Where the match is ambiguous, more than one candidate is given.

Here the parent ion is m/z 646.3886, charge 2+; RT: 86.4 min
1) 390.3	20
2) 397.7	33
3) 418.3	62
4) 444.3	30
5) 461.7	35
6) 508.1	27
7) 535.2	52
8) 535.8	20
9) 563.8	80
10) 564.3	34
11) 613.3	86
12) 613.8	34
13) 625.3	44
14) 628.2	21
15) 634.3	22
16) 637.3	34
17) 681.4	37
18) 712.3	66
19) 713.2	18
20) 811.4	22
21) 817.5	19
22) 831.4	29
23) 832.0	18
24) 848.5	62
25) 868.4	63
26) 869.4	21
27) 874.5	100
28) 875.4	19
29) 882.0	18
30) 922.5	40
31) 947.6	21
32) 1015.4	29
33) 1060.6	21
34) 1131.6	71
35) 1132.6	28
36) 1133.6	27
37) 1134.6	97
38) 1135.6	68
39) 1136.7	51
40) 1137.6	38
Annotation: y4 = 444.3 | y7 = 817.5 | y8 = 874.5 | b1 = 418.3 | b5 = 848.5 | b6 = 947.6 | b7 = 1060.6 | a1 = 390.3 | precursor-H2O²⁺ = 637.3 | y8 isotope = 875.4
Assignment: (+304.21)-IGPFEVLGR
ID confidence: 99%
Lower-ranked matches: none close
Molecular formula: C54[13C]7H99N13[15N]2O15; Precursor error: +0.5 ppm; Explained intensity: 24%; Cleavages seen: 5 of 8; Residues whose order the peaks leave open: P3-E5, G8-R9

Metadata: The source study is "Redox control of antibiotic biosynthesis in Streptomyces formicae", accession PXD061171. The sample derives from Streptomyces formicae. Digestion protease: trypsin. These are CID spectra acquired on Orbitrap Eclipse. Low-resolution MS/MS; allow 0.5 m/z on fragment masses.